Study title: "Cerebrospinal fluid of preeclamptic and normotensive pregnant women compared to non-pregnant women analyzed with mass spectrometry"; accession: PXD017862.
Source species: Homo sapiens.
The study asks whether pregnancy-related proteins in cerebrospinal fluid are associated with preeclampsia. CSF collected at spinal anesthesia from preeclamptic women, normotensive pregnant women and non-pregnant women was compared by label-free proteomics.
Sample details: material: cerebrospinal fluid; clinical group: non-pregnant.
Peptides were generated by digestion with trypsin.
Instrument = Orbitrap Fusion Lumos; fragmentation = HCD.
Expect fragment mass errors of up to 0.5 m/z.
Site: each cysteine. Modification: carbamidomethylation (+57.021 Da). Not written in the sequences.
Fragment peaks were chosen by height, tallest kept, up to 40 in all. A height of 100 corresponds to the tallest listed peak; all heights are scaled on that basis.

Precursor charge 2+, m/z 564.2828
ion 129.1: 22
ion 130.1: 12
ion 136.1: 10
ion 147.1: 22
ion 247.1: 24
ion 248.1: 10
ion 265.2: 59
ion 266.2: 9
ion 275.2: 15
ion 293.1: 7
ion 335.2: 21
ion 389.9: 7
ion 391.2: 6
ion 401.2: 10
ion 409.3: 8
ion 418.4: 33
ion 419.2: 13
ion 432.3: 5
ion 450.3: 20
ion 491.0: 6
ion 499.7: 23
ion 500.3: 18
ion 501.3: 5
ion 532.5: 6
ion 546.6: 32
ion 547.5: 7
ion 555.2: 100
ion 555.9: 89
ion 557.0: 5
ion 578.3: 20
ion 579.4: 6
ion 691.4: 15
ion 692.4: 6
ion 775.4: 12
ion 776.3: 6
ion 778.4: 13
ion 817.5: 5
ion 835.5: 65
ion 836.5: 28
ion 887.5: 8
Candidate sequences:
#1 EYGSLKDSTK - 99%
Theoretical neutral mass: 1126.5506 Da; Precursor mass error: +0.4 ppm; Share of listed intensity explained: 65%; Bond coverage: 8 of 9; Protein: Secretogranin-3 (SCG3, Q8WXD2)
Identified fragments: 129.1 -> y1-H2O, 136.1 -> imm. Y, 147.1 -> y1, 265.2 -> a2, 275.2 -> b2-H2O, 293.1 -> b2, 335.2 -> y3, 389.9 -> y7++, 418.4 -> y8++, 432.3 -> y4-H2O, 450.3 -> y4, 499.7 -> y9++, 555.2 -> parent-H2O++, 578.3 -> y5, 579.4 -> y5 M+1, 691.4 -> y6, 692.4 -> y6 M+1, 775.4 -> b7-H2O, 778.4 -> y7, 817.5 -> y8-H2O, 835.5 -> y8, 836.5 -> y8 M+1